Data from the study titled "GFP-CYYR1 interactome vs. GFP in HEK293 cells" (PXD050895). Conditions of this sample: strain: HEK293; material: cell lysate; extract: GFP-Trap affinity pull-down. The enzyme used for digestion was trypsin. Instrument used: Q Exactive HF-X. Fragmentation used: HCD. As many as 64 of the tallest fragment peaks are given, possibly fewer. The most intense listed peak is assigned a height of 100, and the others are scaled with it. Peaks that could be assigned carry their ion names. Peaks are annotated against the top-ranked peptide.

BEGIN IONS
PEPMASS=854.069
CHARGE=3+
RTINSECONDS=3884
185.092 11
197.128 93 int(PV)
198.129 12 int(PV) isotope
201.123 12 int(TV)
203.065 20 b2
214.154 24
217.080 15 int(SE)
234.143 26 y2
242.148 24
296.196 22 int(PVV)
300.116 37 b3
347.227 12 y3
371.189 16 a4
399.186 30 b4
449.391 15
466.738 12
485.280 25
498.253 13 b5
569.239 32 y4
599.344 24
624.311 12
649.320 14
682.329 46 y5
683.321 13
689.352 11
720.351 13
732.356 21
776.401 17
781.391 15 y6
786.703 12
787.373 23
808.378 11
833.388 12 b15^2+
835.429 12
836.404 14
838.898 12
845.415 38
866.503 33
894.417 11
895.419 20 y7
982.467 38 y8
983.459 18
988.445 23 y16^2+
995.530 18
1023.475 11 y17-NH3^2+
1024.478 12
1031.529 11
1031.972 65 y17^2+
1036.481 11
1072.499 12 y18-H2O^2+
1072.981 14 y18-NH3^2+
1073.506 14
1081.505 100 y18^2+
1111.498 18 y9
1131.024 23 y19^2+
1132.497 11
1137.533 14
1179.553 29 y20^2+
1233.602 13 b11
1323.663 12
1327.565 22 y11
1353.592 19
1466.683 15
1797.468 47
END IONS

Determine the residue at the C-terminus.
K, that is, lysine.

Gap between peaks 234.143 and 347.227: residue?
Taking the difference yields 113.084, in agreement with leucine or isoleucine (L/I), residue mass 113.084.

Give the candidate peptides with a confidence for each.
- SDPVVSYRETVSEESNVLC[Cysteinyl]LSK (90%)

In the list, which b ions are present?
b2, b3, b4, b5, b11 and b15.